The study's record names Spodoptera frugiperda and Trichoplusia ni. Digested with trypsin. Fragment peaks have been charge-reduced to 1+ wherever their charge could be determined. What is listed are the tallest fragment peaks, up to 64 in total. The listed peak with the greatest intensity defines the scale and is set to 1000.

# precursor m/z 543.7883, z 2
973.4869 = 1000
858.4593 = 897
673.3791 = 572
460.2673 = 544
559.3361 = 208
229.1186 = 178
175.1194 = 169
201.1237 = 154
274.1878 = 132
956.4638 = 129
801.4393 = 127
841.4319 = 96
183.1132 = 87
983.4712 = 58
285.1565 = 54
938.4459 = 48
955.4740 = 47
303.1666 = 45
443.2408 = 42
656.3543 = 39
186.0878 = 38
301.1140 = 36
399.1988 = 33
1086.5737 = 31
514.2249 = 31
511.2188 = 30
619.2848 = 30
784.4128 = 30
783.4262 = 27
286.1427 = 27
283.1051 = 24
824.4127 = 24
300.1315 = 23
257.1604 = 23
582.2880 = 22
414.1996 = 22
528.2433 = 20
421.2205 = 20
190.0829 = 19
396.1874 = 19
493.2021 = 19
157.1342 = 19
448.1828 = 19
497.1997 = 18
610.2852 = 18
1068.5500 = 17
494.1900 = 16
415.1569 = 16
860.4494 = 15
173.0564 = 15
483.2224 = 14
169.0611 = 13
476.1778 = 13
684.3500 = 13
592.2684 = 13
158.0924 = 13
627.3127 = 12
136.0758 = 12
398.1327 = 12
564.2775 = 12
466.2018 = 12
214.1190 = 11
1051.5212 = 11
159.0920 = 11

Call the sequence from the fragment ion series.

The precursor at m/z 543.7883, charge 2+, has a neutral mass of 1085.562 Da.

y series, read from the C-terminus, starting from water plus a proton (19.018):
y1 175.1194: +156.1016 = R
y2 274.1878: +99.0684 = V
y3 460.2673: +186.0795 = W
y4 559.3361: +99.0688 = V
y5 673.3791: +114.0430 = N
y6 801.4393: +128.0602 = Q
y7 858.4593: +57.0200 = G
y8 973.4869: +115.0276 = maybe D
Beyond the last y ion, up to the whole peptide (MH+): 113.08 = L/I

b ladder from the N-terminus, baseline proton = 1.007:
b2 229.1186: +228.1113 = tentatively D + L/I, or E + V, or M + P, order unknown
b3 286.1427: +57.0241 = G
b4 414.1996: +128.0569 = Q
b5 528.2433: +114.0437 = N
b6 627.3127: +99.0694 = V
(MH+ - H2O) less the final b ion: 441.25 = an unresolved gap

These steps get as far as L(115.0276 Da)GQNVWVR, leaving the gaps open. Each L may be isoleucine.

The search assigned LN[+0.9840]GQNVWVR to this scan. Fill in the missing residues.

N[+0.9840] weighs 115.027, for the gap of 115.0276.
Peptide mass: 1085.562 Da (calculated).

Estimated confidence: 99%
Peak assignments: 175.1194 = y1 +R, 274.1878 = y2 +V, 460.2673 = y3 +W, 559.3361 = y4 +V, 673.3791 = y5 +N, 801.4393 = y6 +Q, 858.4593 = y7 +G, 973.4869 = y8 +N[+0.9840], 229.1186 = b2 +LN[+0.9840], 286.1427 = b3 +G, 414.1996 = b4 +Q, 528.2433 = b5 +N, 627.3127 = b6 +V, 158.0924 = y1-17, 257.1604 = y2-17, 443.2408 = y3-17, 656.3543 = y5-17, 784.4128 = y6-17, 841.4319 = y7-17, 421.2205 = y7-17(2+), 956.4638 = y8-17, 396.1874 = b4-18, 511.2188 = b5-17, 610.2852 = b6-17, 201.1237 = a2, 1086.5737 = precursor, 173.0564 = internal N[+0.9840]G, 186.0878 = internal GQ, 214.1190 = internal NV, 300.1315 = internal GQN, 301.1140 = internal N[+0.9840]GQ, 399.1988 = internal GQNV, 415.1569 = internal N[+0.9840]GQN, 159.0920 = imm W